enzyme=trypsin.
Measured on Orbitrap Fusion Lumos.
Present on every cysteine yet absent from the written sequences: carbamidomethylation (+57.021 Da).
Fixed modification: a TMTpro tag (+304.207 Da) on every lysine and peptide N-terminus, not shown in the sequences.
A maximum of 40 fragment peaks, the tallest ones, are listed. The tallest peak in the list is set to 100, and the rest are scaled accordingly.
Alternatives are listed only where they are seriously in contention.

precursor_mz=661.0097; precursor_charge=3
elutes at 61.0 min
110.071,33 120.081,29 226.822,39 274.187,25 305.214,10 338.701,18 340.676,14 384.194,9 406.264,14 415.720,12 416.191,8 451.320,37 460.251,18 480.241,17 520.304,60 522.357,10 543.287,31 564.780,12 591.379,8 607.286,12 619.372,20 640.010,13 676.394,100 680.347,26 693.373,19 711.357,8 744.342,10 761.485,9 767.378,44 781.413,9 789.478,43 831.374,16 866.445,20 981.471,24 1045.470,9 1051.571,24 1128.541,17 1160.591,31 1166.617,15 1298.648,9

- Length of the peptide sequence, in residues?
  15 residues in total.

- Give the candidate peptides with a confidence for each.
  - TNVGLFDVSHM(ox)GEVR | 0.99

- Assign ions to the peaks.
  274.187 y2
460.251 y4
607.286 y5
744.342 y6
831.374 y7
416.191 y7++
1045.470 y9
406.264 b1
520.304 b2
619.372 b3
676.394 b4
789.478 b5
1051.571 b7
543.287 y5-CH4SO
680.347 y6-CH4SO
767.378 y7-CH4SO
384.194 y7-CH4SO++
866.445 y8-CH4SO
981.471 y9-CH4SO
1128.541 y10-CH4SO
1298.648 y12-CH4SO
591.379 a3
761.485 a5
110.071 imm. H
120.081 imm. F
305.214 cleaved tag

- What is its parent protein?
  Aminomethyltransferase (gcvT, Q6MQ03), residues 41 to 55.

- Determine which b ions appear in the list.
  b1, b2, b3, b4, b5 and b7.